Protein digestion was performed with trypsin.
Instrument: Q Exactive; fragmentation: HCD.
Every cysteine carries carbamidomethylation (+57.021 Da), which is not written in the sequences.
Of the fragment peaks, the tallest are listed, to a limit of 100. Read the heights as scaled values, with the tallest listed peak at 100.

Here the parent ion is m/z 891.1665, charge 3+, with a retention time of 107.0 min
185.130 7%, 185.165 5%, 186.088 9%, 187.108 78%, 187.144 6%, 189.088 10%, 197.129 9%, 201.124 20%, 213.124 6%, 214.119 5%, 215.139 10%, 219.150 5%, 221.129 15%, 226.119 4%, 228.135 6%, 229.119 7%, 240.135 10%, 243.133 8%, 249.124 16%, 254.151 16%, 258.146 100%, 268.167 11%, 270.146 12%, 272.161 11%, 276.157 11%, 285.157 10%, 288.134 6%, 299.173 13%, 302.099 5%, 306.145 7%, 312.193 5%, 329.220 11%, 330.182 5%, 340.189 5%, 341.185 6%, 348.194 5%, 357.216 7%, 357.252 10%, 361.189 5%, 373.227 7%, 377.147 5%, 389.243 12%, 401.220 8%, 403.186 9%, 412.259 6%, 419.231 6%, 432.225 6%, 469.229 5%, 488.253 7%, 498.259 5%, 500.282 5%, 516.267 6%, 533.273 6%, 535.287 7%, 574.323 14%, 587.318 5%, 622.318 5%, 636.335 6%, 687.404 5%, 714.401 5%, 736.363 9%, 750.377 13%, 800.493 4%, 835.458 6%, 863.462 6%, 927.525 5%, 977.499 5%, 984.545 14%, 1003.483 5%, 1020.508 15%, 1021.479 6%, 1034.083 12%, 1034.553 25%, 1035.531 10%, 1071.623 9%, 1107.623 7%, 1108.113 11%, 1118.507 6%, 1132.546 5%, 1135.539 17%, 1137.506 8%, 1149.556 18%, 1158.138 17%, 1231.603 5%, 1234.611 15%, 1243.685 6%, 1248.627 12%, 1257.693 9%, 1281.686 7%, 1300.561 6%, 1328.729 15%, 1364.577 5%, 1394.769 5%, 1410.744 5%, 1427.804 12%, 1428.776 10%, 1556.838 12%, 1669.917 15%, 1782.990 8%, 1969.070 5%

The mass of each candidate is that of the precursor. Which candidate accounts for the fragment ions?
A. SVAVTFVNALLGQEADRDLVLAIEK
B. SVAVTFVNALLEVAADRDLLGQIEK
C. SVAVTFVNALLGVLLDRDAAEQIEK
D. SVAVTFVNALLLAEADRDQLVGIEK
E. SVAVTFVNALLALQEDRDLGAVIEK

SVAVTFVNALLEVAADRDLLGQIEK, listed as B. Matched b and y ion counts: 14 for A, 22 for B, 14 for C, 15 for D and 15 for E.

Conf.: 99%
What each peak is: 258.146 [b3], 187.108 [b2], 1158.138 [y21++], 254.151 [int AVT-H2O], 1328.729 [y12], 1669.917 [y15], 574.323 [y5], 984.545 [y18++], 299.173 [int NAL], 1556.838 [y14], 1034.083 [y19++], 389.243 [y3], 1427.804 [y13], 329.220 [a4], 272.161 [int AVT], 276.157 [y2], 285.157 [int VNA], 240.135 [b3-H2O], 1071.623 [y9], 1257.693 [y11], 1782.990 [y16], 357.216 [b4], 1107.623 [y20++], 835.458 [y15++], 412.259 [int NALL], 419.231 [int AVTF], 432.225 [int FVNA], 714.401 [y13++], 330.182 [int VTF-H2O], 348.194 [int VTF], 587.318 [b6-H2O], 500.282 [y4-NH3], 927.525 [y17++], 687.404 [y6], 361.189 [int FVN], 800.493 [y7]